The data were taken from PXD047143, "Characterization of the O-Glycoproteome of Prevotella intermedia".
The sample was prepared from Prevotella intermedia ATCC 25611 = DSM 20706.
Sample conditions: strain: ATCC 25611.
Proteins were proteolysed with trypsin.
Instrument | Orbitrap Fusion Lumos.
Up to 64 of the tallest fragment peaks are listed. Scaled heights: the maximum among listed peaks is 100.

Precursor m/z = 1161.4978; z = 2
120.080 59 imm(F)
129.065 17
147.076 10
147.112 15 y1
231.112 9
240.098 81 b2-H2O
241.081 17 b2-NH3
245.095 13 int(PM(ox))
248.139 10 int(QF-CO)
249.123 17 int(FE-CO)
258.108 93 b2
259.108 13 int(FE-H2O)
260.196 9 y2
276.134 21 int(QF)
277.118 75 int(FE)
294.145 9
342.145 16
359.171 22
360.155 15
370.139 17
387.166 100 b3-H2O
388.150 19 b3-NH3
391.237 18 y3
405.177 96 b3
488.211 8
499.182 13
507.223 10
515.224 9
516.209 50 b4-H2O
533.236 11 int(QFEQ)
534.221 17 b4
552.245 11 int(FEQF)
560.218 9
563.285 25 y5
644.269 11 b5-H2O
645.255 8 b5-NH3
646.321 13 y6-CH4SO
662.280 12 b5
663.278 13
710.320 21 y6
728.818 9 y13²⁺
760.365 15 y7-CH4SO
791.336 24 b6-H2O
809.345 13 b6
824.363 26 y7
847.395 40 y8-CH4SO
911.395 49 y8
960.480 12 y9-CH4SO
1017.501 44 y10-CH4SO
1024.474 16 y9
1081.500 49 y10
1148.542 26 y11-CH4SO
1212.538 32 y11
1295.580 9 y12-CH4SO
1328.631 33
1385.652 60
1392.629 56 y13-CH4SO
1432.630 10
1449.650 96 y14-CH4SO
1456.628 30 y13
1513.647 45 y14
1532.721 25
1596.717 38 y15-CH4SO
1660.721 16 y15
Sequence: EQFEQFGPM(ox)MGLSNM(ox)GDMIK
Probability: 95%
Also possible: n/a
Mods: oxidation on M9 and oxidation on M15
Chemical formula: C98H152N24O33S4
Calculated mass: 2320.9836 Da
Mass error: -1.1 ppm
Share of listed intensity explained: 83%
Backbone bonds with an ion: 16 of 19
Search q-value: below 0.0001
Neutral mass: 2320.981 Da